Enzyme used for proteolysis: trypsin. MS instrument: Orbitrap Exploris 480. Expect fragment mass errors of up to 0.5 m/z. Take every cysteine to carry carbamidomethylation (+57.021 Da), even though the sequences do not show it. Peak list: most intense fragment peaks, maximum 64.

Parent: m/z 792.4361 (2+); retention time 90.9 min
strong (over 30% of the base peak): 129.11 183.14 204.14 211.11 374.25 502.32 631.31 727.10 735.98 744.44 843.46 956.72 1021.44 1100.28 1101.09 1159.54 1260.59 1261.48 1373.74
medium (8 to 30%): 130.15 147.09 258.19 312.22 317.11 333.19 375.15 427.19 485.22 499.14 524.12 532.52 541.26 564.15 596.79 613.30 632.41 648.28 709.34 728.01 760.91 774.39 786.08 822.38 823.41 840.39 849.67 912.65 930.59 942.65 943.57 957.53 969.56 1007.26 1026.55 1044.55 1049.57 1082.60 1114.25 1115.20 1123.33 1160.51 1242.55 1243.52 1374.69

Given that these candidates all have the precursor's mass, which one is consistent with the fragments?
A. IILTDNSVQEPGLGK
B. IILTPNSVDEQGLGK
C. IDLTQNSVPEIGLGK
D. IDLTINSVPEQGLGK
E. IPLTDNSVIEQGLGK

Which one? E, IPLTDNSVIEQGLGK. How many b and y ions match? 6 for A, 9 for B, 6 for C, 10 for D and 17 for E.

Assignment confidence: 99%
Peaks accounted for:
mz,ion
129.11,y1-H2O
147.09,y1
183.14,a2
204.14,y2
211.11,b2
317.11,y3
374.25,y4
485.22,y5-NH3
502.32,y5
613.30,y6-H2O
631.31,y6
632.41,y6 M+1
735.98,y14++
744.44,y7
822.38,b8-H2O
840.39,b8
843.46,y8
930.59,y9
1026.55,y10-H2O
1044.55,y10
1082.60,b10
1159.54,y11
1160.51,y11 M+1
1260.59,y12
1261.48,y12 M+1
1373.74,y13
1374.69,y13 M+1